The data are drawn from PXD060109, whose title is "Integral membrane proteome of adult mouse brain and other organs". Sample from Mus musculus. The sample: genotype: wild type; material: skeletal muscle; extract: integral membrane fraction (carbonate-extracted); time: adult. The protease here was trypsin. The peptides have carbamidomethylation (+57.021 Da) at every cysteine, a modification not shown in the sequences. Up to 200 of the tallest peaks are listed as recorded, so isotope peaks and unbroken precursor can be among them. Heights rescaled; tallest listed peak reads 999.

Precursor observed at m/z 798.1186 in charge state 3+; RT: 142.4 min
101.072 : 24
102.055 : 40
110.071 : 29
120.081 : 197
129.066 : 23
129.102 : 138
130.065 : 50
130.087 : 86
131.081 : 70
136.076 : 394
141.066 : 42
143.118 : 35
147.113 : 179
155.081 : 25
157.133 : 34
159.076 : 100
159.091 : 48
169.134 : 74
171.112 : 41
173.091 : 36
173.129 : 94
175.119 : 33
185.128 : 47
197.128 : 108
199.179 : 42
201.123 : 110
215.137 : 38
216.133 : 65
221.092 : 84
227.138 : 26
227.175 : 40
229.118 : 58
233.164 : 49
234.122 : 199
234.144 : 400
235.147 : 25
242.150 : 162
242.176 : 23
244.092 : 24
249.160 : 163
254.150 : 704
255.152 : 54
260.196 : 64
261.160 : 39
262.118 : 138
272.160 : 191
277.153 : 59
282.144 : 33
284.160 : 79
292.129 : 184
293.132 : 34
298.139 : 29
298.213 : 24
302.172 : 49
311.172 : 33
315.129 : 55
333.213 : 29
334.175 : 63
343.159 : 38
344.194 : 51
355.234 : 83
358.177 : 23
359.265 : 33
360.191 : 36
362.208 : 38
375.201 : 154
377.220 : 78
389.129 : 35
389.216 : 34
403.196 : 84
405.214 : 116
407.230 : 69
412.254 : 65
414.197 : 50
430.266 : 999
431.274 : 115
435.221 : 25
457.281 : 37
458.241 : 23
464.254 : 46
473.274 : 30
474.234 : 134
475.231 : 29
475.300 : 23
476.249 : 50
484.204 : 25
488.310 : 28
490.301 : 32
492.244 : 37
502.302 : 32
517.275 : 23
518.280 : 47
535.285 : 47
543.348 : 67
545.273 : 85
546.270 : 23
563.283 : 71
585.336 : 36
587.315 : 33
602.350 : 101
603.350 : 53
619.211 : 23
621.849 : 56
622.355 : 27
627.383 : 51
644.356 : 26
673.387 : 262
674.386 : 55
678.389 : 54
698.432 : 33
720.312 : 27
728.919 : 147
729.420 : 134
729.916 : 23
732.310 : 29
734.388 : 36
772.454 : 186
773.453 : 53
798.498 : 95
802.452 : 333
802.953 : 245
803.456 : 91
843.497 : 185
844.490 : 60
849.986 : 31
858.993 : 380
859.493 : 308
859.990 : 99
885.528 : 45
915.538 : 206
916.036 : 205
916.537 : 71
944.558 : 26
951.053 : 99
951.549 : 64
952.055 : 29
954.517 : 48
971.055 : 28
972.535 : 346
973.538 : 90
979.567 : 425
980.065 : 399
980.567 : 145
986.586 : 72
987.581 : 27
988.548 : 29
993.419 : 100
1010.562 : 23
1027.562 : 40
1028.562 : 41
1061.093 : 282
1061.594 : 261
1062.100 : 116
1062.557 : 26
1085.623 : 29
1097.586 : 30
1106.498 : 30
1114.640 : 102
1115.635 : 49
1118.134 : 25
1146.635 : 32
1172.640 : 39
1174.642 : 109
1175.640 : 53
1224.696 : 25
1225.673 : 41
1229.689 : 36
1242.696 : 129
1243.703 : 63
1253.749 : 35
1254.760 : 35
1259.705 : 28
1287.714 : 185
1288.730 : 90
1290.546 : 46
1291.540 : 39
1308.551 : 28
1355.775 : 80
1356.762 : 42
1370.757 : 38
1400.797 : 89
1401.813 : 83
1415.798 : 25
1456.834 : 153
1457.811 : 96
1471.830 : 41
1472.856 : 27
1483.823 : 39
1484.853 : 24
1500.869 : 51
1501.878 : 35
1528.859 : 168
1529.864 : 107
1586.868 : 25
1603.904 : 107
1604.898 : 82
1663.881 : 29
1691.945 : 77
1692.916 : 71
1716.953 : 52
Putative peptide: ASLYGAILFTLQQTRWLPVSK
Estimated confidence: very strong, 99%
Modified residues: none
Molecular formula: C113H178N28O29
Monoisotopic mass: 2391.3315 Da
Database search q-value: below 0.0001
From protein: Trimeric intracellular cation channel type A (Tmem38a, Q3TMP8)
Location: 189-209
Organism: Mus musculus
Fragment assignments:
  101.072 immonium Q
  120.081 immonium F
  129.066 int. GA
  129.102 y1-H2O
  130.087 y1-NH3
  131.081 a2
  136.076 immonium Y
  141.066 b2-H2O
  147.113 y1
  157.133 int. AI-CO
  159.076 b2
  159.091 immonium W
  169.134 int. PV-CO
  173.129 int. SL-CO
  185.128 int. AI
  197.128 int. PV
  199.179 int. IL-CO
  201.123 int. SL
  215.137 int. TL
  216.133 y2-H2O
  221.092 int. YG
  227.175 int. IL
  233.164 int. LF-CO
  234.144 y2
  235.147 y2 isotope
  242.150 int. LQ
  249.160 int. LY-CO
  254.150 b3-H2O
  255.152 b3-H2O isotope
  261.160 int. LF
  272.160 b3
  277.153 int. LY
  284.160 int. PVS
  292.129 int. YGA
  293.132 int. YGA isotope
  298.213 int. AIL
  333.213 y3
  334.175 int. LYG
  344.194 int. LFT-H2O
  355.234 int. GAIL
  362.208 int. LFT
  405.214 int. LYGA
  407.230 a4
  412.254 y4-H2O
  430.266 y4
  435.221 b4
  464.254 a5
  474.234 b5-H2O
  492.244 b5
  535.285 a6
  543.348 y5
  545.273 b6-H2O
  563.283 b6
  621.849 y10 2+
  622.355 y10 2+ isotope
  678.389 y11 2+
  728.919 y12 2+
  729.420 y12 2+ isotope
  729.916 y12 2+ 2nd isotope
  802.452 y13 2+
  802.953 y13 2+ isotope
  803.456 y13 2+ 2nd isotope
  849.986 y14-H2O 2+
  858.993 y14 2+
  859.493 y14 2+ isotope
  859.990 y14 2+ 2nd isotope
  885.528 y7
  915.538 y15 2+
  916.036 y15 2+ isotope
  916.537 y15 2+ 2nd isotope
  951.053 y16 2+
  951.549 y16 2+ isotope
  952.055 y16 2+ 2nd isotope
  971.055 y17-NH3 2+
  979.567 y17 2+
  980.065 y17 2+ isotope
  980.567 y17 2+ 2nd isotope
  986.586 y8
  987.581 y8 isotope
  1061.093 y18 2+
  1061.594 y18 2+ isotope
  1062.100 y18 2+ 2nd isotope
  1114.640 y9
  1115.635 y9 isotope
  1224.696 y10-H2O
  1225.673 y10-NH3
  1242.696 y10
  1243.703 y10 isotope
  1355.775 y11
  1456.834 y12
  1586.868 y13-NH3
  1603.904 y13
  1604.898 y13 isotope
  1716.953 y14
Likely interfering peptide: NFLTEDSADLDSIEAVANEVLK/3 at m/z 798.40, with y2 260.196, b2 262.118, y3 359.265, b3 375.201, b4 476.249, y4 488.310, y5 602.350, y6 673.387, y7 772.454, y8 843.497, y9 972.535, b9 993.419, y10 1085.623, b10 1106.498, b12 1308.551